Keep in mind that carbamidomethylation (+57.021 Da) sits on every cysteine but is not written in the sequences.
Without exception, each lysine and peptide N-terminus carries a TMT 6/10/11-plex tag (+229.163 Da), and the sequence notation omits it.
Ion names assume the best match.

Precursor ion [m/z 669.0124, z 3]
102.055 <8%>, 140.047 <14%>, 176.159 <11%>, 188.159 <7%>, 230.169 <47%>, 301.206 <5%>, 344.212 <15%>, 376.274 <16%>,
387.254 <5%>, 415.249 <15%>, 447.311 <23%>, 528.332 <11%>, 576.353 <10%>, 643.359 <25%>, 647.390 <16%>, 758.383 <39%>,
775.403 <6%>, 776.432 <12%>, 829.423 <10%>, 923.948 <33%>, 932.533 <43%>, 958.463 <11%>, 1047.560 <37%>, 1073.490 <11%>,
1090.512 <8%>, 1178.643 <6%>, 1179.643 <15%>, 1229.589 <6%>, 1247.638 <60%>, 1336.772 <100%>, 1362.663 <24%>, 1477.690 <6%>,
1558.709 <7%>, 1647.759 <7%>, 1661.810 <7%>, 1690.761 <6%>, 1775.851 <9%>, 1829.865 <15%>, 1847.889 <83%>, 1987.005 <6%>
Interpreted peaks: 1247.64 -> y9; 230.17 -> whole tag; 932.53 -> y6; 758.38 -> b5; 1047.56 -> y7; 643.36 -> b4; 1362.66 -> y10; 447.31 -> y2; 647.39 -> y4; 376.27 -> y1; 344.21 -> b1; 415.25 -> b2; 776.43 -> y5; 528.33 -> b3; 958.46 -> b7; 1073.49 -> b8; 829.42 -> b6; 576.35 -> y3; 102.06 -> Imm-E; 1558.71 -> b12; 1661.81 -> y13; 1229.59 -> b9; 1477.69 -> y11; 387.25 -> a2
Leading candidate: NAIDDAEDREAEAK
How sure: 0.99
Also possible: none close
Modifications: only the fixed ones | Formula: C77[13C]8H139N21[15N]2O32 | Calculated mass: 2004.0166 Da | Precursor mass error: -0.6 ppm | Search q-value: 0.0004 | Organism: Nematostella vectensis | Neutral mass: 2004.015 Da | Order taken from the database: none

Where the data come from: Organism(s): Nematostella vectensis. Experimental condition: material: decellularized mesoglea (extracellular matrix). The digestion used trypsin. Run on Q Exactive.